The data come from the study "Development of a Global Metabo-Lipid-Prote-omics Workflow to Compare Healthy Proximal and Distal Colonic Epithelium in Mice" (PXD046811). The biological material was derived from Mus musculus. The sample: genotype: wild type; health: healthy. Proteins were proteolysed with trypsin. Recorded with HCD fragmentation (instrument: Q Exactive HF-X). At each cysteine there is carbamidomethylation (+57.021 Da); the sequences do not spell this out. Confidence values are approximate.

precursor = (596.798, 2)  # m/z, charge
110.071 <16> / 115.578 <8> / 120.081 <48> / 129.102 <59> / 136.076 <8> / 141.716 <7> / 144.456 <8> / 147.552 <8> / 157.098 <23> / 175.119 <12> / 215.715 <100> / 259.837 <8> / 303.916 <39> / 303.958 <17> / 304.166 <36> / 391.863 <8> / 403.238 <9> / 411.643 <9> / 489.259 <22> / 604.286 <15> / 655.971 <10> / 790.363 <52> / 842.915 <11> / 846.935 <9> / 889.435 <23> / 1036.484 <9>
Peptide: [+43.0058]-IFVWDWQR
Assignment confidence: good
Alternative assignments: -
Theoretical neutral mass: 1191.5825 Da | Share of listed intensity explained: 52% | Bonds covered: 6 of 7 | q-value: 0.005 | Measured neutral mass: 1191.581 Da | Residues whose order the peaks leave open: W6-Q7
Assigned peaks:
120.08 Imm-F
129.10 a1
157.10 b1
175.12 y1
304.17 b2
403.24 b3
489.26 y3
604.29 y4
790.36 y5
889.44 y6